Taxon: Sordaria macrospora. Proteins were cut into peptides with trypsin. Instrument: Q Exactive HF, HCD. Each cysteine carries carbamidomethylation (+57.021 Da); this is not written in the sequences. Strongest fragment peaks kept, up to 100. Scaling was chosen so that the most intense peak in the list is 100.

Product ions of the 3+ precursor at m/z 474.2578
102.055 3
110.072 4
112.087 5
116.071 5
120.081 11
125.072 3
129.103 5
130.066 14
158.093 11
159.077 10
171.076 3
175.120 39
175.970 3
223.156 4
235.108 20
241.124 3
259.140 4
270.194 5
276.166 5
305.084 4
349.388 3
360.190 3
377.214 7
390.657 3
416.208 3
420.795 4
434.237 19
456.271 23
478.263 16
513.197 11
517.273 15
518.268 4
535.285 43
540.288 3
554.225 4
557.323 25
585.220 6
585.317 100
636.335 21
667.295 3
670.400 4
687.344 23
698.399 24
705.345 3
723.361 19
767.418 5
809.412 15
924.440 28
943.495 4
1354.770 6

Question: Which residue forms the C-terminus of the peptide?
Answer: That is arginine (R).

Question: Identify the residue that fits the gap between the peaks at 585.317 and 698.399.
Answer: Taking the difference yields 113.082, in agreement with leucine or isoleucine (L/I), residue mass 113.084.

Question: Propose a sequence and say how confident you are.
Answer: RLWELSTGTTTR
Assignment confidence: firm, 99%
Lower-ranked matches: none in contention

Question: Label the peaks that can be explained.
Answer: 585.317 -> b4, 535.285 -> y5, 175.120 -> y1, 557.323 -> a4, 698.399 -> b5, 456.271 -> b3, 636.335 -> y6, 723.361 -> y7, 478.263 -> y4, 517.273 -> y5-H2O, 158.093 -> y1-NH3, 159.077 -> int(TG), 377.214 -> y3, 767.418 -> b6-H2O, 270.194 -> b2, 112.087 -> R-NH3 immonium, 276.166 -> y2, 670.400 -> a5, 943.495 -> b8, 259.140 -> y2-NH3, 705.345 -> y7-H2O, 102.055 -> E immonium, 360.190 -> y3-NH3

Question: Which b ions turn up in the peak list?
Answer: b2, b3, b4, b5 and b8.